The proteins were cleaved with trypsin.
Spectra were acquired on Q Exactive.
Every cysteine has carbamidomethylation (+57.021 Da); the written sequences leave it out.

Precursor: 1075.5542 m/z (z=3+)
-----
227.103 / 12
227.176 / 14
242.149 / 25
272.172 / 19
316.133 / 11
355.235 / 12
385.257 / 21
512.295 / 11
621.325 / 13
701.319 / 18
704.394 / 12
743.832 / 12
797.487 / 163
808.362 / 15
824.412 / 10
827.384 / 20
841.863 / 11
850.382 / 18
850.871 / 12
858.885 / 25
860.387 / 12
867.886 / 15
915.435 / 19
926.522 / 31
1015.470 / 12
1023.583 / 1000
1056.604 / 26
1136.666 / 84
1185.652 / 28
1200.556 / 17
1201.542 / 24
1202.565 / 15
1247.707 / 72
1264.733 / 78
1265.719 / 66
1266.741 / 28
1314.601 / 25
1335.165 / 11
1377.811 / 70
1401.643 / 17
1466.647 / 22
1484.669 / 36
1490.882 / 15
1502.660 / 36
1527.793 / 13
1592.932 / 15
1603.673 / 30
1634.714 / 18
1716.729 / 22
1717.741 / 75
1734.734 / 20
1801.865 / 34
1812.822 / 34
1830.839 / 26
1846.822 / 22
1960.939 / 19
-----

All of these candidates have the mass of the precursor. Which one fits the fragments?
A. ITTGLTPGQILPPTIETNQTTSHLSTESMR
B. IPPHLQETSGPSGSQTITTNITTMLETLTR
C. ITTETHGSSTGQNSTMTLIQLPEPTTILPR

ITTETHGSSTGQNSTMTLIQLPEPTTILPR, listed as C. Ion matches (b and y): 0 for A, 0 for B and 20 for C.

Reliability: secure, 99%
Fragment matches:
  227.103 int. PE
  227.176 int. LI
  242.149 int. IQ
  272.172 y2
  355.235 int. LIQ
  385.257 y3
  512.295 y9++
  701.319 b14++
  797.487 y7
  808.362 b16-H2O++
  827.384 b8
  858.885 b17-H2O++
  867.886 b17++
  915.435 b18-H2O++
  926.522 y8
  1015.470 b10
  1023.583 y9
  1136.666 y10
  1200.556 b12
  1247.707 y11-NH3
  1264.733 y11
  1314.601 b13
  1377.811 y12
  1401.643 b14
  1484.669 b15-H2O
  1490.882 y13
  1502.660 b15
  1716.729 b17-H2O
  1717.741 b17-NH3
  1734.734 b17
  1830.839 b18-NH3
  1960.939 b19